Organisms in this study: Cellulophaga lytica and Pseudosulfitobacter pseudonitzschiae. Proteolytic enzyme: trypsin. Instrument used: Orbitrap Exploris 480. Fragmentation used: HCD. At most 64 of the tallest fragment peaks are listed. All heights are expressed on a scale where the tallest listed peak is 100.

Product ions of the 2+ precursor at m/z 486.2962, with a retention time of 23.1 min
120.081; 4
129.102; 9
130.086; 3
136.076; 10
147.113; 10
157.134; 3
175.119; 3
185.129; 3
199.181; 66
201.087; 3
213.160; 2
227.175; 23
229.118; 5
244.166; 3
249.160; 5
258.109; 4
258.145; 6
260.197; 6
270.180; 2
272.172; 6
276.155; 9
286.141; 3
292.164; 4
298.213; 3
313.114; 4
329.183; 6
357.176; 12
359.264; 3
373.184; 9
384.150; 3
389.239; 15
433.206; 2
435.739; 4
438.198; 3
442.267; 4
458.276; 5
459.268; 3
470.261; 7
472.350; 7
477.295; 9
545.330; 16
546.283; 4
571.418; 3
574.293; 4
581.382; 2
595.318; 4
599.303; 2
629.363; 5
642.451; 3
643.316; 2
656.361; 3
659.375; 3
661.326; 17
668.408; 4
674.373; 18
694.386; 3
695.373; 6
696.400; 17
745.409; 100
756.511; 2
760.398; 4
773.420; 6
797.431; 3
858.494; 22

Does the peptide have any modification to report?
No, none.

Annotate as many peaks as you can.
y7+ 745.409, a2+ 199.181, b2+ 227.175, y8+ 858.494, y6+ 674.373, y5+ 545.330, y3+ 389.239, int AEGV 357.176, y1+ 147.113, y1-H2O+ 129.102, y2+ 276.155, y2-H2O+ 258.145, int AEG 258.109, y1-NH3+ 130.086, int AE 201.087, int LA 185.129, y6-H2O+ 656.361, b3+ 298.213, int LA-CO 157.134, int EGV 286.141, int GVI 270.180, int VI 213.160

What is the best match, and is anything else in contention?
LLAEGVIEK (0.90)

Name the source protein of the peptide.
oxoglutarate dehydrogenase (succinyl-transferring) (Celly_1820, F0RC09, Cellulophaga lytica), residues 472 to 480.

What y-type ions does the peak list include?
y1, y2, y3, y5, y6, y7 and y8.

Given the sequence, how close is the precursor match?
We calculate m/z 486.2922, so the error is +8.2 ppm.

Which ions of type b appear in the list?
b2 and b3.